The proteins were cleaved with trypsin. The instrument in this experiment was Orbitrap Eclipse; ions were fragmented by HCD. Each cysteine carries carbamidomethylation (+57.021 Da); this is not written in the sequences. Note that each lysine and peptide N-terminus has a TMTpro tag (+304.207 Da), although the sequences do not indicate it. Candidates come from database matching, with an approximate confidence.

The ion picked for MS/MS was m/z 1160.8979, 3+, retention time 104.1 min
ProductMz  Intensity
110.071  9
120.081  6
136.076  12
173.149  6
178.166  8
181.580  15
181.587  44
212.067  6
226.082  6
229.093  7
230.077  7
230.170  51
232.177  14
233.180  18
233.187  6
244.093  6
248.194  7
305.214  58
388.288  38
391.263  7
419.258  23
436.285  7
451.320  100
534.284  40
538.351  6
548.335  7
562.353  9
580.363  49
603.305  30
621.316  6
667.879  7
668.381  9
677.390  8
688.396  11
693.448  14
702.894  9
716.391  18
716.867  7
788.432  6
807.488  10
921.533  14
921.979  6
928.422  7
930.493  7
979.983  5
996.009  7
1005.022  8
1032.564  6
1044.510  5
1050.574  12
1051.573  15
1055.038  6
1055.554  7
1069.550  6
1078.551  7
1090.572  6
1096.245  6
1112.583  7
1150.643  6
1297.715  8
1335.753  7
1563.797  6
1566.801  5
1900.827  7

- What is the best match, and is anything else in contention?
  NDS[Phospho]IAKDS[Phospho]LNNDEFVENNLEK, 99%

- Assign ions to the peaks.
  120.081  immonium F
226.082  int. EN-H2O
229.093  int. NN
230.077  int. ND
244.093  int. EN
305.214  intact tag
391.263  a1+
419.258  b1+
451.320  y1+
534.284  b2+
548.335  int. KD
562.353  y2-H2O+
580.363  y2+
603.305  b3-H3PO4+
667.879  b7-H3PO4++
668.381  b7-H3PO4++ M+1
693.448  y3+
716.391  b4-H3PO4+
716.867  b7++
807.488  y4+
921.533  y5+
1032.564  y6-H2O+
1050.574  y6+
1051.573  y6+ M+1

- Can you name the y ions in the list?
  y1, y2, y3, y4, y5 and y6.

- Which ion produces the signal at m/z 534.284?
  That peak, m/z 534.284, is b2+: the first 2 residues (ND), charge 1+.